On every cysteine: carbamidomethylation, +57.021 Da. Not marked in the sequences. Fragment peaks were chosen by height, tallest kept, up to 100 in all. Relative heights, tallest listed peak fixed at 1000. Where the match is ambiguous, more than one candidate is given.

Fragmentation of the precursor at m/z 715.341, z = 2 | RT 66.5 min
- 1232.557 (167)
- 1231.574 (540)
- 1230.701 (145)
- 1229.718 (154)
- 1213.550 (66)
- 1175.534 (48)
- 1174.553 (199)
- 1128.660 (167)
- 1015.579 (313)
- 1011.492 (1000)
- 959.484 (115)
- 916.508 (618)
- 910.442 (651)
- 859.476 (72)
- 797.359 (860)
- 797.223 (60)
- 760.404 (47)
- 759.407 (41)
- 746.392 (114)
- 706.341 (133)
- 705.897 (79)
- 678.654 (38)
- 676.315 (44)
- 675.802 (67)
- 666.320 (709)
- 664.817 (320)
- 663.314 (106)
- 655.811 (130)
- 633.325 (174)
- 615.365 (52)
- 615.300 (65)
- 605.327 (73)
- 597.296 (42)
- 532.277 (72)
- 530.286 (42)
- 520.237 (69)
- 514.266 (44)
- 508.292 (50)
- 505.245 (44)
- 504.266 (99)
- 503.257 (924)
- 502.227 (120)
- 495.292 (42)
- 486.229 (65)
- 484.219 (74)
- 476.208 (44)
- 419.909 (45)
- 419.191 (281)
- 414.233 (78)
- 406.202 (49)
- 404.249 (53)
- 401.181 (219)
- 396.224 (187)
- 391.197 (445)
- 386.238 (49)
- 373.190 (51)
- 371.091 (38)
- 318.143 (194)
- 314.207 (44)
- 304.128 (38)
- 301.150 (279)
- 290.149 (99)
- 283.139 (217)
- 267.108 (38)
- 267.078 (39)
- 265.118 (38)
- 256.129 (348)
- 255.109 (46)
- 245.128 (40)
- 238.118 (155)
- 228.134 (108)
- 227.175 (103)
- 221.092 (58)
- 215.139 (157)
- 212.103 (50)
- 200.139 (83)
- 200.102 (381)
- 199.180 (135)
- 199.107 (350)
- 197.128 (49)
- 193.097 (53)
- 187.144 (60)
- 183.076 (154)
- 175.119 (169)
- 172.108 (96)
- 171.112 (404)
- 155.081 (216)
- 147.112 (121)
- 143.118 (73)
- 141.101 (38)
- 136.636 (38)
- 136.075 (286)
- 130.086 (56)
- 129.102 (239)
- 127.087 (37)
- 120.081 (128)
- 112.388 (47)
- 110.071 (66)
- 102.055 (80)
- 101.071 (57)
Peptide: TPGYTLMYPSSGR
Confidence: very high, 99%
Next best: none in contention
Formula: C63H96N16O20S; Calculated monoisotopic mass: 1428.6708 Da; Share of listed intensity explained: 61%; Bond coverage: 10 of 12; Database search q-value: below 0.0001; Protein match: Lipoxygenase (AXG93_4776s1140, A0A176VTJ9); Location: 930-942
Ion assignments:
127.087	internal-PG-CO
136.075	Imm-Y
155.081	internal-PG
171.112	a2
175.119	y1
187.144	internal-TL-CO
193.097	internal-GY-CO
197.128	internal-TL-H2O
199.107	b2
215.139	internal-TL
221.092	internal-GY
228.134	a3
238.118	b3-H2O
256.129	b3
265.118	internal-YT
318.143	internal-PGY
391.197	a4
401.181	b4-H2O
406.202	y4
419.191	b4
486.229	y5-NH3
502.227	b5-H2O
503.257	y5
505.245	internal-LMYP
520.237	b5
532.277	internal-PGYTL
605.327	a6
633.325	b6
655.811	y12-H2O²⁺
663.314	internal-PGYTLM
664.817	y12²⁺
666.320	y6
706.341	p-H2O²⁺
797.359	y7
910.442	y8
1011.492	y9
1174.553	y10
1231.574	y11
Further peaks fit a co-eluting peptide: AQTLVGLLNDKEK, charge 2, m/z 714.91; its peaks: y1 147.112, b2 200.102, b3 301.150, y3 404.249, b4 414.233, y8 916.508, y9 1015.579, y10 1128.660

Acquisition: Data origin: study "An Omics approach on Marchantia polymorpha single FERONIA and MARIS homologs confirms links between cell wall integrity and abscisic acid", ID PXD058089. Origin (species): Marchantia polymorpha. Experimental condition: run type: fraction series; material: thallus with rhizoids; pooled conditions: Tak-1, Tak-2, Mpfer-1, Mpmri-1; extract: strong cation exchange fractionation; fraction: SCX fraction 8. The protein sample was treated with trypsin for digestion. Measured on Q Exactive Plus (HCD).